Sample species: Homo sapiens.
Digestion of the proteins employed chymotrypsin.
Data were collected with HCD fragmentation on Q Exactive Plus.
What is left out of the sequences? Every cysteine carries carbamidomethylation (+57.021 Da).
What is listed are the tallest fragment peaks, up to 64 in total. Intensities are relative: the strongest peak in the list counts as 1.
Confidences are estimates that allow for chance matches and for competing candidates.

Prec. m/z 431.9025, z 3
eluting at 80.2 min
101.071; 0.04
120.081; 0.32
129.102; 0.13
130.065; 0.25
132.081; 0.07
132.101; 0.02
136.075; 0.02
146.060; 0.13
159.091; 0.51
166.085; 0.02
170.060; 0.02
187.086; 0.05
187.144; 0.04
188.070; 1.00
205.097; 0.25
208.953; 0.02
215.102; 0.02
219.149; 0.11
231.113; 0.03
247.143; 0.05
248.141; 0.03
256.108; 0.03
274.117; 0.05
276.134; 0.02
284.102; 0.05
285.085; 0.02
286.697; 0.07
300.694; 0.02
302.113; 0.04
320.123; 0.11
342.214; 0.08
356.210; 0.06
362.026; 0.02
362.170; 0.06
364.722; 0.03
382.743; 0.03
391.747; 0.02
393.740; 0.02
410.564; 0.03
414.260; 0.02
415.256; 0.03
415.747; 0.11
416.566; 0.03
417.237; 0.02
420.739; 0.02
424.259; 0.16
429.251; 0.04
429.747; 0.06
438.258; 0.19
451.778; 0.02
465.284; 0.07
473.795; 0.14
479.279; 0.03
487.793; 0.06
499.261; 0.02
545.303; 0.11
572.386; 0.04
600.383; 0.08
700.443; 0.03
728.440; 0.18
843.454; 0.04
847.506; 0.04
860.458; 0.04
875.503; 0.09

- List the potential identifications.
  TKRTIQFVDW
Certainty: high, 99%

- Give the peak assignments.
  immonium Q 101.071; immonium F 120.081; immonium W 159.091; y1-H2O 187.086; y1 205.097; b5²⁺ 300.694; y2-H2O 302.113; y2 320.123; b6-NH3²⁺ 356.210; int. FVD 362.170; b6²⁺ 364.722; b7-H2O²⁺ 429.251; b7-NH3²⁺ 429.747; b7²⁺ 438.258; b8-NH3²⁺ 479.279; b8²⁺ 487.793; b9²⁺ 545.303; a5 572.386; b5 600.383; a6 700.443; b6 728.440; b7 875.503

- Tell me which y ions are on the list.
  y1 and y2.